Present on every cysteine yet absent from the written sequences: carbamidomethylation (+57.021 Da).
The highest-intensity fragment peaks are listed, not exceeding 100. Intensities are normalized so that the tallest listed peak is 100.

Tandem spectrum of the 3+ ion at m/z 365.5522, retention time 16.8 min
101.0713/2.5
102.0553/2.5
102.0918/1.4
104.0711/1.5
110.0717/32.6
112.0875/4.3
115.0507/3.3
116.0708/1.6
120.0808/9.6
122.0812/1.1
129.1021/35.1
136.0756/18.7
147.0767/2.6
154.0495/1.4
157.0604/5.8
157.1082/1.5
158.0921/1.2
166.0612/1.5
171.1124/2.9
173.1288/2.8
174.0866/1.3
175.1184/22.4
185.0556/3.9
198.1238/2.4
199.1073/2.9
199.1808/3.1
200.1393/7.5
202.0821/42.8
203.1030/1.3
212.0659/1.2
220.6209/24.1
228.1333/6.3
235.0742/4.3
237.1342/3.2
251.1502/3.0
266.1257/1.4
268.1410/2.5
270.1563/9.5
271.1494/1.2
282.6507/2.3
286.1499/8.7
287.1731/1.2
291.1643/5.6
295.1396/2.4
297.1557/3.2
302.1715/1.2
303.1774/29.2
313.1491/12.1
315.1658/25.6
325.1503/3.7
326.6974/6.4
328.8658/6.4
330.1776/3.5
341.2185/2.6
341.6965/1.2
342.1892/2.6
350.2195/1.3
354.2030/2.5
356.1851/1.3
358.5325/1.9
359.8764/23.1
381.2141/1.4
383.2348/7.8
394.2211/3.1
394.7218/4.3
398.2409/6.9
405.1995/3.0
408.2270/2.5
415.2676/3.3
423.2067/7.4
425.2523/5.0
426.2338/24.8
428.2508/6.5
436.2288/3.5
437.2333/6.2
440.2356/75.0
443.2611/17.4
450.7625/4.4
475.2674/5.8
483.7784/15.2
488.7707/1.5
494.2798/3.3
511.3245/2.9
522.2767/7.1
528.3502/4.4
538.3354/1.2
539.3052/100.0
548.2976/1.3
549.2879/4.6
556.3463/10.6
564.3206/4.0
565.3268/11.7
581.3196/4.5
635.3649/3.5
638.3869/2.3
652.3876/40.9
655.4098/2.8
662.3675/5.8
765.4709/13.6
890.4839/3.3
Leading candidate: KSNLIVHQR, probability 0.99
Formula: C47H83N17O13; Mass error: -0.8 ppm; Backbone bonds with an ion: 7 of 8; Order taken from the database: S2-N3
Peak assignments:
175.12  y1
303.18  y2
440.24  y3
220.62  y3(2+)
539.31  y4
270.16  y4(2+)
652.39  y5
326.70  y5(2+)
765.47  y6
383.23  y6(2+)
483.78  y8(2+)
330.18  b3
443.26  b4
556.35  b5
655.41  b6
157.11  y1-H2O
158.09  y1-NH3
286.15  y2-NH3
423.21  y3-NH3
522.28  y4-NH3
635.36  y5-NH3
475.27  y8-NH3(2+)
198.12  b2-H2O
199.11  b2-NH3
313.15  b3-NH3
425.25  b4-H2O
426.23  b4-NH3
538.34  b5-H2O
638.39  b6-NH3
415.27  a4
528.35  a5
359.88  precursor-NH3(3+)
174.09  internal SN-CO
200.14  internal NL-CO
202.08  internal SN
228.13  internal NL
237.13  internal VH
266.13  internal HQ
297.16  internal SNL-H2O
315.17  internal SNL
341.22  internal NLI
350.22  internal IVH
428.25  internal SNLI
101.07  Imm-Q
110.07  Imm-H
112.09  Imm-R-NH3

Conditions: The sample analysed here came from Homo sapiens. The sample: strain: HCC1143; material: cells; extract: HLA class I bound peptides (immunoprecipitation); method: Q Exactive. Fragmented by HCD.